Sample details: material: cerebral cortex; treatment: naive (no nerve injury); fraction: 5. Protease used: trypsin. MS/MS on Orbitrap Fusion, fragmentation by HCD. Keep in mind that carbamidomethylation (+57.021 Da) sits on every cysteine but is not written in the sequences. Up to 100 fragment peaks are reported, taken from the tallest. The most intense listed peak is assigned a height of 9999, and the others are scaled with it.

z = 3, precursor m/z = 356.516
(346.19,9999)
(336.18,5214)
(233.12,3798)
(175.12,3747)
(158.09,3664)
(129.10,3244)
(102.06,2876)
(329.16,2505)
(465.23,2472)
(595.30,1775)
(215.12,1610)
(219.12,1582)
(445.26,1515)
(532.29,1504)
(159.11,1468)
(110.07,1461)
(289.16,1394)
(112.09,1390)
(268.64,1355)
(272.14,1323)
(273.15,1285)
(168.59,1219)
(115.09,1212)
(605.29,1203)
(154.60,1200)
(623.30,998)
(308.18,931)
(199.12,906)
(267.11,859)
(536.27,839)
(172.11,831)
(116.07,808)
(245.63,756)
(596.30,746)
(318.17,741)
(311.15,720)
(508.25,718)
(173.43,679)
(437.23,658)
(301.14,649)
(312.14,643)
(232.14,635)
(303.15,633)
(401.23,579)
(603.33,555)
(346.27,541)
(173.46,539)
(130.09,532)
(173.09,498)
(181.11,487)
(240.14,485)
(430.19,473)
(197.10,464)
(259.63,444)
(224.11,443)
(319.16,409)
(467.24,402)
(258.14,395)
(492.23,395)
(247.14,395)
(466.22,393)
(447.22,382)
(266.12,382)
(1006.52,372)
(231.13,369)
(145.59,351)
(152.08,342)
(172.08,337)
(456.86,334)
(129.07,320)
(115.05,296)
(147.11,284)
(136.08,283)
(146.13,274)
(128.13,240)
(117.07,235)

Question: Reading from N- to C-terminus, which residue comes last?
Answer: R, that is, arginine.

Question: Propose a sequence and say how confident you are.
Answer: [Acetyl]-RHEASVGGGR [probable]

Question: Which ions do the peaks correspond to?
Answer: y4 346.19, b2 336.18, b3 2+ 233.12, y1 175.12, y1-NH3 158.09, immonium E 102.06, y4-NH3 329.16, b3 465.23, a5 595.30, y2-NH3 215.12, y5 445.26, y6 532.29, immonium H 110.07, y3 289.16, immonium R-NH3 112.09, b4 2+ 268.64, y3-NH3 272.14, b2 2+ 168.59, b5-H2O 605.29, b5 623.30, a2 308.18, b1 199.12, int HE 267.11, b4 536.27, b2-H2O 318.17, a3 437.23, y2 232.14, b5-H2O 2+ 303.15, y7 603.33, b4-H2O 2+ 259.63, b3-H2O 2+ 224.11, b2-NH3 319.16, b9 2+ 447.22, int GG 115.05